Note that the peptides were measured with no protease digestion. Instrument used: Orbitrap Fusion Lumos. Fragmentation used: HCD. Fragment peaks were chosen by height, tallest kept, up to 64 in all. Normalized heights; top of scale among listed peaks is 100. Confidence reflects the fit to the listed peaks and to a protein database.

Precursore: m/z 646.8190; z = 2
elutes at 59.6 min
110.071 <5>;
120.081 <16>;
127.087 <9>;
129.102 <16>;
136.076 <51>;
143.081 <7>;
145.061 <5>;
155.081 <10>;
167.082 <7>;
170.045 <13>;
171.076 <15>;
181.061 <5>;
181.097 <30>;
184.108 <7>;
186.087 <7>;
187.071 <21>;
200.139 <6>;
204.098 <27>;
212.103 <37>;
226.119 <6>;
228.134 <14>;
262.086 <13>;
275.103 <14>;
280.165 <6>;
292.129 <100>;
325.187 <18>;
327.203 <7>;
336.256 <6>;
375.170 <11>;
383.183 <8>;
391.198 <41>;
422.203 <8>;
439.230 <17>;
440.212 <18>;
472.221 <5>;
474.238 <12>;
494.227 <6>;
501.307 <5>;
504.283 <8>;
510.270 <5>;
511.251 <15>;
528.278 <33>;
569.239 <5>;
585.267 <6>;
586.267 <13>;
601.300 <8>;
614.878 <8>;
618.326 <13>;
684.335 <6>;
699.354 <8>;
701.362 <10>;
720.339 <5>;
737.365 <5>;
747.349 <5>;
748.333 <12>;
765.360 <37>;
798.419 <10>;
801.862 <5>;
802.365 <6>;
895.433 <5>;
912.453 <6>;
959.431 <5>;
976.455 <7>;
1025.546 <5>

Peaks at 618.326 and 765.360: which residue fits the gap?
The peaks are 147.034 apart, matching methionine (M) with oxidation with residue mass 147.035.

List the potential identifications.
YQVLNM(ox)PNLNA
Conf.: near certain

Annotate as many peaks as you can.
imm(Y) (136.08), int. PN-CO (184.11), y2-H2O (186.09), y2-NH3 (187.07), int. QV-CO (200.14), y2 (204.10), int. PN (212.10), int. QV (228.13), int. NM(ox) (262.09), b2-NH3 (275.10), b2 (292.13), int. PNL (325.19), int. VLN (327.20), int. LNM(ox) (375.17), b3 (391.20), int. PNLN (439.23), int. LNM(ox)P (472.22), int. VLNM(ox) (474.24), b4 (504.28), y5-NH3 (511.25), y5 (528.28), b5-NH3 (601.30), b5 (618.33), b6-CH4SO (701.36), a6 (737.37), b6-H2O (747.35), b6-NH3 (748.33), b6 (765.36), b7-CH4SO (798.42), b8-CH4SO (912.45), b8-NH3 (959.43), b8 (976.46), b9-CH4SO (1025.55)

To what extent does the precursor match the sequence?
Error in ppm: +0.3 (calculated m/z 646.8188).

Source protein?
Immunoglobulin G-binding protein A (spa, P38507, Staphylococcus aureus), residues 48 to 58.